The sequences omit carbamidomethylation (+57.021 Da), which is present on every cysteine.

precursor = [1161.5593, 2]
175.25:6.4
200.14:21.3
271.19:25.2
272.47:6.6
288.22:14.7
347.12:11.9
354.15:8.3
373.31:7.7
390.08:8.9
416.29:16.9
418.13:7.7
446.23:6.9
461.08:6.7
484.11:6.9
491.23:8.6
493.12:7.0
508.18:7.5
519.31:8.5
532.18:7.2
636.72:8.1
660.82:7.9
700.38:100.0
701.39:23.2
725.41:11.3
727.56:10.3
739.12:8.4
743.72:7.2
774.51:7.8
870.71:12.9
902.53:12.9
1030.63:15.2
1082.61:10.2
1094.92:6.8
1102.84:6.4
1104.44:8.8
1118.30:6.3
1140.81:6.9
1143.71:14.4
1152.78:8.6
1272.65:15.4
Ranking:
1) AQAFTPEYAAEICGIPAEDIR - confident
Elemental formula: C102H156N26O34S | Precursor mass error: +1.8 ppm | Explained intensity: 62% | Backbone bonds with an ion: 12 of 20 | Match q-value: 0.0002 | Organism: Methylorubrum extorquens | Measured neutral mass: 2321.104 Da | Order not shown by the fragments: A1-Q2, P6-A10, G14-I15, P16-A17, E18-D19
Fragment annotation: 175.25 is y(1) | 200.14 is b(2) | 271.19 is b(3) | 288.22 is y(2) | 418.13 is b(4) | 491.23 is a(5) | 519.31 is b(5) | 532.18 is y(4) | 636.72 is y(11)++ | 700.38 is y(6) | 701.39 is y(6) isotope | 870.71 is y(8) | 902.53 is y(16)++ | 1030.63 is y(9) | 1143.71 is y(10) | 1152.78 is precursor-H2O++ | 1272.65 is y(11)

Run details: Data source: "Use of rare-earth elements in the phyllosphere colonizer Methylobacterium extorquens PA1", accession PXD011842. Sample: Methylorubrum extorquens PA1. The sample: strain: PA1; material: bacterial cells. The protease here was trypsin. Peptides were fragmented with HCD and the spectra were recorded on Orbitrap Fusion. MS2 resolution: low (0.5 m/z tolerance).